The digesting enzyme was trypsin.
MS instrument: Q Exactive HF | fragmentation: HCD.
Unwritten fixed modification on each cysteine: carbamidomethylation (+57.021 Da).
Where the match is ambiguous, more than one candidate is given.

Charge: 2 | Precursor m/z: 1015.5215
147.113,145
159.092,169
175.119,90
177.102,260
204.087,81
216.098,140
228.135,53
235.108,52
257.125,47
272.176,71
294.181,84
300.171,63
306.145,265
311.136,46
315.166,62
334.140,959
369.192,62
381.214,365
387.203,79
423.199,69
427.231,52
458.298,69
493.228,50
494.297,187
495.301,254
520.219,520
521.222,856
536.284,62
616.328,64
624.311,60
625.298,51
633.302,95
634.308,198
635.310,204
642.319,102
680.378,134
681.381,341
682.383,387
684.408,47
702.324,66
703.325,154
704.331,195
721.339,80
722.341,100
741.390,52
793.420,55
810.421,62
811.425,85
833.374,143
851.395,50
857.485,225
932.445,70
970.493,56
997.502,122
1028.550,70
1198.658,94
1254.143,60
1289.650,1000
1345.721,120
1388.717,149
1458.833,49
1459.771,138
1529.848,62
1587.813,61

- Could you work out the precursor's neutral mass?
  2029.028 Da, the result of (m/z minus 1.00728) times 2.

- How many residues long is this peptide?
  18 residues.

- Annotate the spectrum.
  175.119: y1
216.098: b2
315.166: b3
427.231: internal VQQA
616.328: y5
624.311: b6-H2O
625.298: b6-NH3
642.319: b6
741.390: b7
833.374: y7
932.445: y8
1289.650: y11
1388.717: y12
1587.813: y14

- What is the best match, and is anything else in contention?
  SQVQQAVPFLVGCPACLR, very high